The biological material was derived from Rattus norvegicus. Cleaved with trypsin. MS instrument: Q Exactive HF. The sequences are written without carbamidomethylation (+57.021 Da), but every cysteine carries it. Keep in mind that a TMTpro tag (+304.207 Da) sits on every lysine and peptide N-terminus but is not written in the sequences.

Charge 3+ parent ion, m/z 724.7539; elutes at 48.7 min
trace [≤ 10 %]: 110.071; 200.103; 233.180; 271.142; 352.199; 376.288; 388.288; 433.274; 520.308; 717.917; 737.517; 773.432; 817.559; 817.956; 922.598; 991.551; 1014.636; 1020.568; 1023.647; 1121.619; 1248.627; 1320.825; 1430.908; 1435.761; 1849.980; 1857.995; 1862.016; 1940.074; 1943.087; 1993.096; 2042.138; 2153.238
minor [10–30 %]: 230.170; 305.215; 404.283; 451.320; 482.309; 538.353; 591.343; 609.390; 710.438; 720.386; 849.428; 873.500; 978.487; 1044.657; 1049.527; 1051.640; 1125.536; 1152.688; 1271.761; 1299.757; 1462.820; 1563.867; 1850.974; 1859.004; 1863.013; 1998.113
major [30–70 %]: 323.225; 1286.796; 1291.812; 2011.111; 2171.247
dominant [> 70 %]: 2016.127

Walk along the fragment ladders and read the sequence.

The precursor sits at m/z 724.7539 with charge 3+, so the neutral mass is 2171.240 Da.

The y series goes from the C-terminus, and its starting value is water plus a proton (19.018):
y1 451.320: +432.302 = K(+304.21)
y2 538.353: +87.033 = S
y3 609.390: +71.037 = A
y4 710.438: +101.048 = T
y5 873.500: +163.062 = Y
y6 1020.568: +147.068 = F
y7 1121.619: +101.051 = T
Final y -> MH+: 1050.63 = a gap, not read here

b ions in order from the N-terminus, measured from a proton (1.007):
b1 737.517: +736.510 = K(+304.21) with the terminal +304.21
b3 922.598: +185.081 = a mass that would fit A + N, or G + Q
b4 1051.640: +129.042 = E
b5 1152.688: +101.048 = T
b6 1299.757: +147.069 = F
b7 1462.820: +163.063 = Y
b8 1563.867: +101.047 = T
From: last b ion; to: whole peptide (MH+ - H2O); difference: 590.37 = a gap, not read here

Together the steps give K(185.081 Da)ETFYTASK, with each open stretch written as its mass.

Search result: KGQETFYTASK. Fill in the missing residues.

185.081 Da is GQ, whose residues add up to 185.080.
The whole peptide comes to 2171.241 Da, against 2171.240 measured.

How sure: 0.99
Ion assignments:
mz,ion
451.32,y1+
538.35,y2+
609.39,y3+
710.44,y4+
873.50,y5+
1020.57,y6+
1121.62,y7+
737.52,b1+
922.60,b3+
1051.64,b4+
1152.69,b5+
1299.76,b6+
1462.82,b7+
1563.87,b8+
817.96,b9++
773.43,b8-H2O++
1023.65,a4+
1271.76,a6+
305.22,cleaved tag